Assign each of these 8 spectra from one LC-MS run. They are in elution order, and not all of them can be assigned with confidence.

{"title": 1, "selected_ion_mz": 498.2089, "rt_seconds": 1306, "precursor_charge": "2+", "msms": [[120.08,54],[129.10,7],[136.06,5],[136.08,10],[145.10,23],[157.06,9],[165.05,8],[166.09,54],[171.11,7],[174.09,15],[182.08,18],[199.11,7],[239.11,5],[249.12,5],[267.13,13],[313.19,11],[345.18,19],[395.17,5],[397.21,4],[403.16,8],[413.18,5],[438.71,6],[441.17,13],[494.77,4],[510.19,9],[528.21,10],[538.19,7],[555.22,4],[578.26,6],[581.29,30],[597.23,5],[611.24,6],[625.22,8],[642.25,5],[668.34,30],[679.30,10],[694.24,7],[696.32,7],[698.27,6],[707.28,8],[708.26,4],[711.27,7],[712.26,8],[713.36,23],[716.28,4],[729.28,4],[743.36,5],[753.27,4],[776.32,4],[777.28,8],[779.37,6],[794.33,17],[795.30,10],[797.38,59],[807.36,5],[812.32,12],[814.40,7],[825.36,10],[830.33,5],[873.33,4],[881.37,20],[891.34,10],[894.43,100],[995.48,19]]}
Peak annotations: 166.09 -> y1 +F; 267.13 -> y2 +T; 578.26 -> y5 +HSS; 679.30 -> y6 +T; 794.33 -> y7 +D; 881.37 -> y8 +S; 555.22 -> b5; 642.25 -> b6 +S; 729.28 -> b7 +S; 830.33 -> b8 +T; 249.12 -> y2-H2O; 776.32 -> y7-H2O; 538.19 -> b5-NH3; 625.22 -> b6-NH3; 711.27 -> b7-H2O; 712.26 -> b7-NH3; 812.32 -> b8-H2O; 174.09 -> a2; 413.18 -> internal THSS; 441.17 -> internal SDTH; 120.08 -> F immonium
Proposed peptide: NSDTHSSTF
Match probability: 0.99
Elemental formula: C40H58N12O18
Error: +4.1 ppm
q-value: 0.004
Source protein: Glyceraldehyde-3-phosphate dehydrogenase (GAPDH, P04406)

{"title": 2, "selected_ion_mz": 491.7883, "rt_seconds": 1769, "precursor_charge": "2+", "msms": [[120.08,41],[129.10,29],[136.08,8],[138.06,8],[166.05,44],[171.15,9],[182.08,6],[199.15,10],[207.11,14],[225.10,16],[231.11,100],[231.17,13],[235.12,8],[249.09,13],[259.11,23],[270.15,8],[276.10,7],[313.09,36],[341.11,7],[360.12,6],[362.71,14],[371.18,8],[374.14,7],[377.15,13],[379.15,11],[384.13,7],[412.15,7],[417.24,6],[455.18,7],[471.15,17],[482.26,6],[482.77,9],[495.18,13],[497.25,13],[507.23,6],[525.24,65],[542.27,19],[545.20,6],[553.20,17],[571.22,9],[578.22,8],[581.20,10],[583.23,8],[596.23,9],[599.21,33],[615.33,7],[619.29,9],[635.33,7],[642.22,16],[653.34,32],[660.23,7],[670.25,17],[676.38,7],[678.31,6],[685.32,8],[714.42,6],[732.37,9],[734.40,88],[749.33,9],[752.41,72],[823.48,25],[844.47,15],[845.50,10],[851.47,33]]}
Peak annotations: 231.17 -> y2 +VL; 225.10 -> b2 +HS; 525.24 -> b5 +SNV; 653.34 -> b6 +K; 752.41 -> b7 +V; 851.47 -> b8 +V; 507.23 -> b5-H2O; 635.33 -> b6-H2O; 734.40 -> b7-H2O; 417.24 -> b8-H2O 2+; 823.48 -> a8
Proposed peptide: HSSNVKVVL
Match probability: 0.95
Elemental formula: C43H75N13O13
Error: +1.3 ppm
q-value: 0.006
Source protein: Ubiquitin carboxyl-terminal hydrolase 36 (USP36, Q9P275)

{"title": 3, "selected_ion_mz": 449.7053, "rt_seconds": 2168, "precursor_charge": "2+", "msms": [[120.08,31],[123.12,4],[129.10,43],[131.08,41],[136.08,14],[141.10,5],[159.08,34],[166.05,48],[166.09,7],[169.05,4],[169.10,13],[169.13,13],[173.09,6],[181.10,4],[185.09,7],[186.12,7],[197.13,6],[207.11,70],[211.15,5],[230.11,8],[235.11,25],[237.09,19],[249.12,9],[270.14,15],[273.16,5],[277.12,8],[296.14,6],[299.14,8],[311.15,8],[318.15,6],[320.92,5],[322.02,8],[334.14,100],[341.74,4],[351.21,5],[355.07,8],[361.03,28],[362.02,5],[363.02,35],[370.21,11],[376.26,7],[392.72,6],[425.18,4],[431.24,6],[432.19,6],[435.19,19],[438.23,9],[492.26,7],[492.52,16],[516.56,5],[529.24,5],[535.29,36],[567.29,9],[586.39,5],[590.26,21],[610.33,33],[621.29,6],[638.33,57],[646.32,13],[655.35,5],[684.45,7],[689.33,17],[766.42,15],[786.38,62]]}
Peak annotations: 166.05 -> y1 +M[Oxidation]; 237.09 -> y2 +A; 334.14 -> y3 +P; 435.19 -> y4 +T; 159.08 -> b2 +SA; 230.11 -> b3 +A; 173.09 -> y2-CH4SO; 270.14 -> y3-CH4SO; 299.14 -> b4-H2O; 131.08 -> a2
Proposed peptide: SAASFTPAM[Oxidation]
Match probability: 0.95
Elemental formula: C38H59N9O14S
Error: +6.5 ppm
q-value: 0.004

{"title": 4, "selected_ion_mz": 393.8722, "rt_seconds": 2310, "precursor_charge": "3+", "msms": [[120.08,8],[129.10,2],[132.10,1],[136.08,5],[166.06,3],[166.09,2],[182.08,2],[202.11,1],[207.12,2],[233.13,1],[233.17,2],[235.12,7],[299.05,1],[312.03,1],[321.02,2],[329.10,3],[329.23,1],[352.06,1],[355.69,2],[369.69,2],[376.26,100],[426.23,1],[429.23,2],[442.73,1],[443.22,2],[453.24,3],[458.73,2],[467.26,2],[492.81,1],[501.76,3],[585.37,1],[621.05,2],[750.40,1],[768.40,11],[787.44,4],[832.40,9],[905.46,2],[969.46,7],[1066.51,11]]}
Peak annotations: 182.08 -> y1 +Y; 832.40 -> y6; 969.46 -> y7 +H; 1066.51 -> y8 +P; 369.69 -> b6 2+; 426.23 -> b7 2+ +I; 768.40 -> y6-CH4SO; 905.46 -> y7-CH4SO; 120.08 -> F immonium; 136.08 -> Y immonium
Proposed peptide: LPHSM[Oxidation]RIFY
Match probability: 0.98
Elemental formula: C55H82N14O13S
Error: +3.5 ppm
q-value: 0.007
Source protein: Pseudouridylate synthase PUS7L (PUS7L, Q9H0K6)

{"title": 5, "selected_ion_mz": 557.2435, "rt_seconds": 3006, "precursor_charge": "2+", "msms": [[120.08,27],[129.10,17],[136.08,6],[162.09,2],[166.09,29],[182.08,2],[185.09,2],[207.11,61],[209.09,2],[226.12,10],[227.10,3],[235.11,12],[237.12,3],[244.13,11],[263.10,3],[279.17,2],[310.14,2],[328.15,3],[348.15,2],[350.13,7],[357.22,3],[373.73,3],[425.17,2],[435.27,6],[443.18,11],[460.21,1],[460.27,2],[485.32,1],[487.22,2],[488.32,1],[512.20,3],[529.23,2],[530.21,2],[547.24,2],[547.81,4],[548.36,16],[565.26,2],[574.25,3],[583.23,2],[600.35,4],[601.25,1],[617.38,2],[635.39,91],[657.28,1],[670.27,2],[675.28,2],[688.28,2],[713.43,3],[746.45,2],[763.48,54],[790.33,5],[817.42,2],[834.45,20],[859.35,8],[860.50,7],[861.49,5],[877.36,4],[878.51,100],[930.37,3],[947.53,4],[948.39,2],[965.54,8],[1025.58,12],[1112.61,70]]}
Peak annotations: 166.09 -> y1 +F; 237.12 -> y2 +A; 185.09 -> b2 +SP; 348.15 -> b3 +Y; 574.25 -> b5 +PE; 790.33 -> b7 +TD; 877.36 -> b8 +S; 948.39 -> b9 +A; 657.28 -> b6-H2O; 859.35 -> b8-H2O; 136.08 -> Y immonium
Proposed peptide: SPYPETDSAF
Match probability: 0.90
Elemental formula: C50H68N10O19
Error: +5.6 ppm
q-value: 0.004
Source protein: Protein associated with UVRAG as autophagy enhancer (RUBCNL, Q9H714)
Probable second peptide in the scan: SFDKSIRIF (2+), giving 235.11 -> b2; 279.17 -> y2; 350.13 -> b3; 435.27 -> y3; 548.36 -> y4; 565.26 -> b5; 635.39 -> y5; 763.48 -> y6; 834.45 -> b7; 878.51 -> y7; 947.53 -> b8; 1025.58 -> y8

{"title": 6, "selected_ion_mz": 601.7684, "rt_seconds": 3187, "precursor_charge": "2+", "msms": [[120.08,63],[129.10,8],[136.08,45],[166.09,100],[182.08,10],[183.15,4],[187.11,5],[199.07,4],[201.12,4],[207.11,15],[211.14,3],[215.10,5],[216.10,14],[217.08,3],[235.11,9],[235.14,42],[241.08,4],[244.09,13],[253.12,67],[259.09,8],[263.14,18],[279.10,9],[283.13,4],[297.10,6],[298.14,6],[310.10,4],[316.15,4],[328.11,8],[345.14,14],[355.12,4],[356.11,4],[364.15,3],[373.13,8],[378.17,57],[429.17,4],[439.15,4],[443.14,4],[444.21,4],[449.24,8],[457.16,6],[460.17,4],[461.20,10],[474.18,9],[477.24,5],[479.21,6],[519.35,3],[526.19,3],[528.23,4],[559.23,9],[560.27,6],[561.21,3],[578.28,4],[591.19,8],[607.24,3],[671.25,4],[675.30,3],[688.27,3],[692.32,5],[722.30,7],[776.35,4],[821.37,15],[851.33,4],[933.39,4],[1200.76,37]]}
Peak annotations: 166.09 -> y1 +F; 253.12 -> y2 +S; 263.14 -> b2 +VY; 378.17 -> b3 +D; 477.24 -> b4 +V; 578.28 -> b5 +T; 692.32 -> b6 +N; 821.37 -> b7 +E; 235.11 -> y2-H2O; 364.15 -> y3-H2O; 607.24 -> y5-H2O; 560.27 -> b5-H2O; 675.30 -> b6-NH3; 933.39 -> b8-NH3; 235.14 -> a2; 449.24 -> a4; 187.11 -> internal DV-CO; 199.07 -> internal ES-H2O; 201.12 -> internal VT; 215.10 -> internal DV; 216.10 -> internal TN; 217.08 -> internal ES; 241.08 -> internal EE-H2O; 244.09 -> internal NE; 259.09 -> internal EE; 279.10 -> internal YD; 298.14 -> internal DVT-H2O; 316.15 -> internal DVT; 345.14 -> internal TNE; 355.12 -> internal NEE-H2O; 373.13 -> internal NEE; 444.21 -> internal VTNE; 460.17 -> internal NEES; 474.18 -> internal TNEE; 479.21 -> internal YDVT; 136.08 -> Y immonium
Proposed peptide: VYDVTNEESF
Match probability: 0.60
Other contenders: VYDVTDQESF 0.40

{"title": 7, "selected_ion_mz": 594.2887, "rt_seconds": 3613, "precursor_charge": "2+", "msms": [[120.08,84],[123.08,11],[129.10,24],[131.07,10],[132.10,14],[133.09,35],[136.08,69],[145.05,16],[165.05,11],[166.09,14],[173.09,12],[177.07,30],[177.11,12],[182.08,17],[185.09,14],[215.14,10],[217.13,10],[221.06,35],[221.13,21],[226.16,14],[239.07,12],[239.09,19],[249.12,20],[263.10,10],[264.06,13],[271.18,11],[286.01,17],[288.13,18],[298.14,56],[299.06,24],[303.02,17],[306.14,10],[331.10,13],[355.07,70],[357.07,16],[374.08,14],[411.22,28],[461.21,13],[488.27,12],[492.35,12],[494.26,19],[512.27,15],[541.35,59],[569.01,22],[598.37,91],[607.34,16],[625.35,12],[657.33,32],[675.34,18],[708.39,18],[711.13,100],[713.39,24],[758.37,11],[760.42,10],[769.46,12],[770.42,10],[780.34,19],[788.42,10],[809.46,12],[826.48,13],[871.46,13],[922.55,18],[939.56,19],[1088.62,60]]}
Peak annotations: no assignments
Proposed peptide: no reliable match

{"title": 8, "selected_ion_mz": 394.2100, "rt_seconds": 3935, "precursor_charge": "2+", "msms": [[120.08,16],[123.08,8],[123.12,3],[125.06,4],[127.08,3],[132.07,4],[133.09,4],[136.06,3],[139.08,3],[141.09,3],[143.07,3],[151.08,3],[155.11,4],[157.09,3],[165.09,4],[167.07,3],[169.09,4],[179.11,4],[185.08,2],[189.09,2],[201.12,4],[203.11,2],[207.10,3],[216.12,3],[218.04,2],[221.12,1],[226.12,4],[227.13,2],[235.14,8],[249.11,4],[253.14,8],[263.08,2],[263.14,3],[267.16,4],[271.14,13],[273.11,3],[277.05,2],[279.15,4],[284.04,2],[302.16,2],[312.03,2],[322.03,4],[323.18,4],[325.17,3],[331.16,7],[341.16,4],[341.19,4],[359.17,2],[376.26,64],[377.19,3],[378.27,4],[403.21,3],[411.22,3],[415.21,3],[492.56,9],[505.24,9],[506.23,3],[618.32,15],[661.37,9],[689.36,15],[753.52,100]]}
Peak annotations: no assignments
Proposed peptide: unidentified

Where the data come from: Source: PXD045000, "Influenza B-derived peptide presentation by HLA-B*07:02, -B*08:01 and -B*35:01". Biological source: Homo sapiens. The study identifies influenza B virus peptides presented by HLA-B*07:02, -B*08:01 and -B*35:01, using C1R B-lymphoblastoid cells transfected with each allele, infected with influenza B or left uninfected, and profiling HLA class I immunopeptidomes. This deposit holds the uninfected C1R.B*07:02 and C1R.B*35:01 samples, each split into 9 peptide fraction pools. Sample details: strain: C1R.B*35:01; material: B-lymphoblastoid cells; genotype: transfected with HLA-B*35:01; treatment: uninfected; extract: HLA class I peptides immunopurified with W6/32 antibody; fraction: pool 5. Enzyme field: none; sample not digested. The data come from Q Exactive.